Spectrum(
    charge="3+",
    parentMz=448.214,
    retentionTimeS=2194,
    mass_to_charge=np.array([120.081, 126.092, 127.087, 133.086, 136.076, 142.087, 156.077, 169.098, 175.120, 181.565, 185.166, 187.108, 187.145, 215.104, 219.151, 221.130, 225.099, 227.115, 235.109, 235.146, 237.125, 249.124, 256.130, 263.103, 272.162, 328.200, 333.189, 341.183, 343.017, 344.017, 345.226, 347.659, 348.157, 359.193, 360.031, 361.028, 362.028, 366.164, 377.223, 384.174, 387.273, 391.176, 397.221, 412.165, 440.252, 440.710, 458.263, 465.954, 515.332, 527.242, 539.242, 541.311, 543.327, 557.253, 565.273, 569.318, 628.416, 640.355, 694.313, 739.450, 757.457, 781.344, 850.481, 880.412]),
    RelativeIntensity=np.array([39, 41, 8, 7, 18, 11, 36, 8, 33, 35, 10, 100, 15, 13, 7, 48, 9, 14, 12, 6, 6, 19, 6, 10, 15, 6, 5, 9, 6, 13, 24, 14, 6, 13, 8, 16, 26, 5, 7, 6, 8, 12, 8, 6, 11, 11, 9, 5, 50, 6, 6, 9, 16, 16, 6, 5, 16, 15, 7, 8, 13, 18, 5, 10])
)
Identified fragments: 187.108 [a2]; 120.081 [immonium F]; 156.077 [y1]; 781.344 [y7]; 557.253 [y5]; 347.659 [y6²⁺]; 227.115 [y2]; 215.104 [b2]; 391.176 [y7²⁺]; 440.710 [y8²⁺]; 880.412 [y8]; 397.221 [y4]; 694.313 [y6]
Ranked matches:
#1 DVTFVSHC[+57.0215]GIAH - 99%
Mods: carbamidomethylation on C8
Molecular formula: C58H87N17O18S
Intensity explained: 31%
Protein: Glutamine--fructose-6-phosphate aminotransferase [isomerizing] (GFA1, P14742)
Taxon: Saccharomyces cerevisiae
Precursor neutral mass: 1341.620 Da
Specificity: one end was not made by the enzyme
Order not shown by the fragments: D1-V2, T3-F4, G9-I10

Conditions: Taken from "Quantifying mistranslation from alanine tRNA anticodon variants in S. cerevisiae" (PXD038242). The sample analysed here came from Saccharomyces cerevisiae. Sample conditions: material: cells; medium: medium lacking leucine and uracil. Protein cleavage by trypsin. Acquisition details: instrument Orbitrap Eclipse, fragmentation HCD.